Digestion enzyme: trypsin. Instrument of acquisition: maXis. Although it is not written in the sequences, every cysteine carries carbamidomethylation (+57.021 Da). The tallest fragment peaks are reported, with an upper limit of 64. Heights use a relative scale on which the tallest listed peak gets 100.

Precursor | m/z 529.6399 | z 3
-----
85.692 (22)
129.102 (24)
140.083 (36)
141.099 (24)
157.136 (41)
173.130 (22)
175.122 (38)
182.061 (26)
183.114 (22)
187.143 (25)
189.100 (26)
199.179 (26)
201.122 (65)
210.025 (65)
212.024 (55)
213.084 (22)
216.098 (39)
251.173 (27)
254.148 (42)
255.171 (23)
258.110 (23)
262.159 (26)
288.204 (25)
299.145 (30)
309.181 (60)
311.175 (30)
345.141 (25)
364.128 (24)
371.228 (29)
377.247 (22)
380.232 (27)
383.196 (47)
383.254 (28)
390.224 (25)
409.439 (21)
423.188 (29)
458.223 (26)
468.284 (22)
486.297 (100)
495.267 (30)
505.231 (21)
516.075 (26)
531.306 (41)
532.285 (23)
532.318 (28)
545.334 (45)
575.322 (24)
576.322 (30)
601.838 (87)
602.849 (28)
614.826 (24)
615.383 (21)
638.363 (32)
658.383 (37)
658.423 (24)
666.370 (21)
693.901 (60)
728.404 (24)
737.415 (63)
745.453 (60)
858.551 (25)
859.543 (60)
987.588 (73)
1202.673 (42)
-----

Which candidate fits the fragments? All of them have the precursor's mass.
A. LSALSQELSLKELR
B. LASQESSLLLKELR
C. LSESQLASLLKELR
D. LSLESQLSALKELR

Option A. Match counts for b and y ions: 13 for A, 6 for B, 8 for C and 7 for D.

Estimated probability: 99%
Annotated peaks: y1 175.122 | y2 288.204 | y4 545.334 | y5 658.423 | y6 745.453 | y7 858.551 | y8 987.588 | y10 1202.673 | y10++ 601.838 | y11++ 658.383 | y12++ 693.901 | y13++ 737.415 | b2 201.122 | y13-H2O++ 728.404 | b2-H2O 183.114 | b3-H2O 254.148 | a2 173.130 | SQE internal 345.141 | LKE internal 371.228 | LSQE internal 458.223